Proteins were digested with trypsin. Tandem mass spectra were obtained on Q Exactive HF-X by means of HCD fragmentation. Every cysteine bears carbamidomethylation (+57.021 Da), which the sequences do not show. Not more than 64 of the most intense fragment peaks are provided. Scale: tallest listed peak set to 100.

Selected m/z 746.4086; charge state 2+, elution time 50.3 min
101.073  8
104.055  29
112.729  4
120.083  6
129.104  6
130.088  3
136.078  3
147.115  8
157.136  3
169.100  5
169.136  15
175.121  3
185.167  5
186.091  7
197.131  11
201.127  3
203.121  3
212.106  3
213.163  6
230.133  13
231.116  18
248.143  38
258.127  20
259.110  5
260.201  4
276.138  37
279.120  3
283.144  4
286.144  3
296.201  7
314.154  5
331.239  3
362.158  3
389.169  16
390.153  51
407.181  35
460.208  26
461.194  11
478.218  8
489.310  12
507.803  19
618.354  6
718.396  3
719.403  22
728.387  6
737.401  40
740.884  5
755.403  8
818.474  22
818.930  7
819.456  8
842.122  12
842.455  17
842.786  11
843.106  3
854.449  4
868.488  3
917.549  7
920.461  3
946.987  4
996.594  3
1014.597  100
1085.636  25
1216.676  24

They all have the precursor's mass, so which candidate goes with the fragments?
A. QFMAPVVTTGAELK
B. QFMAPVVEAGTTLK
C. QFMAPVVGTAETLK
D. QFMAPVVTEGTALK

It is D, QFMAPVVTEGTALK.

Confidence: 99%
Annotation: 101.073 is a1 | 104.055 is M immonium | 120.083 is F immonium | 129.104 is y1-H2O | 130.088 is y1-NH3 | 147.115 is y1 | 169.100 is internal AP | 169.136 is internal PV-CO | 197.131 is internal PV | 201.127 is internal VT | 248.143 is a2 | 258.127 is b2-H2O | 259.110 is b2-NH3 | 260.201 is y2 | 276.138 is b2 | 279.120 is internal FM | 296.201 is internal PVV | 331.239 is y3 | 389.169 is b3-H2O | 390.153 is b3-NH3 | 407.181 is b3 | 460.208 is b4-H2O | 461.194 is b4-NH3 | 478.218 is b4 | 489.310 is y5 | 507.803 is y10^2 | 618.354 is y6 | 719.403 is y7 | 737.401 is parent-H2O^2 | 755.403 is b7-H2O | 818.474 is y8 | 917.549 is y9 | 996.594 is y10-H2O | 1014.597 is y10 | 1085.636 is y11 | 1216.676 is y12